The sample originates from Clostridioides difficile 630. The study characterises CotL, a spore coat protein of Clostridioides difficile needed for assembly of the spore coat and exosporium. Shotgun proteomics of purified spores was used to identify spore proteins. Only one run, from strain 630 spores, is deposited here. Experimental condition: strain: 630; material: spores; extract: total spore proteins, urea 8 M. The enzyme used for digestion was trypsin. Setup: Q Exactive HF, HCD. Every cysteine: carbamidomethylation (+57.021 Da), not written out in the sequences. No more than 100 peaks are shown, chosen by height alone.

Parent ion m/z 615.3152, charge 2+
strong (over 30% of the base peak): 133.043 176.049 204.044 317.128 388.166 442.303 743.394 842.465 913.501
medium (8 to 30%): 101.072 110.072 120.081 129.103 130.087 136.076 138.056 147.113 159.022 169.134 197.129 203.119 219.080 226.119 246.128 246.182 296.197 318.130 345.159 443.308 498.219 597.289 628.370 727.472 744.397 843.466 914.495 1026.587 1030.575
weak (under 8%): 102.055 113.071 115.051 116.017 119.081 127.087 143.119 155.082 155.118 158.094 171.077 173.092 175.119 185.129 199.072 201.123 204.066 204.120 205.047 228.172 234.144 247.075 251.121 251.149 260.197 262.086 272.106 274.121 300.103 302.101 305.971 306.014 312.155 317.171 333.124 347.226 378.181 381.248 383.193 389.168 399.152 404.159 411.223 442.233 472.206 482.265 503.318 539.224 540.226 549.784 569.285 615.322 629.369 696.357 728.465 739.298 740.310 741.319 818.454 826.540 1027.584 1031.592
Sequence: (carb)-CLAVDGEPVVK (90%)
PTMs: carbamylation on the N-terminus; Formula: C52H88N14O18S; Intensity explained: 64%; Bonds covered: 8 of 10; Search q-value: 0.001; From protein: Desulfoferrodoxin (rbo, Q18A22); Protein positions: 92-102; Observed mass: 1228.616 Da; Order not fixed by the main ion series: G6-E7, P8-V9
Labelled peaks: 317.128 = b_2; 204.044 = b_1; 442.303 = y_4; 388.166 = b_3; 743.394 = y_7; 176.049 = a_1; 133.043 = imm. C(cam); 842.465 = y_8; 913.501 = y_9; 129.103 = y_1-H2O; 628.370 = y_6; 147.113 = y_1; 197.129 = int. PV; 246.182 = y_2; 1026.587 = y_10; 296.197 = int. PVV; 130.087 = y_1-NH3; 169.134 = int. PV-CO; 443.308 = y_4 13C; 843.466 = y_8 13C; 318.130 = b_2 13C; 744.397 = y_7 13C; 629.369 = y_6 13C; 1027.584 = y_10 13C; 102.055 = imm. E; 302.101 = int. DGE; 389.168 = b_3 13C; 205.047 = b_1 13C; 399.152 = int. DGEP; 383.193 = int. GEPV; 228.172 = y_2-H2O; 185.129 = int. LA